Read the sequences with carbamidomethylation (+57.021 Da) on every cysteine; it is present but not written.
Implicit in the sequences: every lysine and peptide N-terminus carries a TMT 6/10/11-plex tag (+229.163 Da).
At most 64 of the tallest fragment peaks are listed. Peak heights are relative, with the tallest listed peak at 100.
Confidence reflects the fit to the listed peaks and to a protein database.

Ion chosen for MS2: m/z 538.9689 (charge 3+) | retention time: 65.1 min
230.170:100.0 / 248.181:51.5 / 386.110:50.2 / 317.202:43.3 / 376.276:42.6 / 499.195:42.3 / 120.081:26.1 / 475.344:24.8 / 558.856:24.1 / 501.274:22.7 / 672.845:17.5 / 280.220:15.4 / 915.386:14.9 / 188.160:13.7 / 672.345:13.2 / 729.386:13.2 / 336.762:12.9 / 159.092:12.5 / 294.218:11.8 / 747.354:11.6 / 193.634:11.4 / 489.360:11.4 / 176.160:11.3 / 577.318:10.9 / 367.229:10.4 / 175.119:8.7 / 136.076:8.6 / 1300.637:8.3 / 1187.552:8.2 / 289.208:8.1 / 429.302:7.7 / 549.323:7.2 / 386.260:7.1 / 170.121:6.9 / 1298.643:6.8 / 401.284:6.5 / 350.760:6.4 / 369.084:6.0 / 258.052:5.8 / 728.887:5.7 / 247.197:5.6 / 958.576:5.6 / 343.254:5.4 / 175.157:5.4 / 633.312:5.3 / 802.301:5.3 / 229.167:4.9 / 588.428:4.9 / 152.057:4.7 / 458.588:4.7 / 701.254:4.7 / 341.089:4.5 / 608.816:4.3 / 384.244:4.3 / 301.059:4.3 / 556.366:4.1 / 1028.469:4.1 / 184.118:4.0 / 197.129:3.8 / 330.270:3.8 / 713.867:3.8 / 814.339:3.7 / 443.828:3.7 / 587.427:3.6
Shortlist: no peptide assigned

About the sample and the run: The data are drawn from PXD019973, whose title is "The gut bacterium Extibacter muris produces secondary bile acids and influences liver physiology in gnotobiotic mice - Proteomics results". Taxon: Mus musculus. Experimental condition: material: liver. Digest: trypsin. Note that the instrument was Q Exactive HF.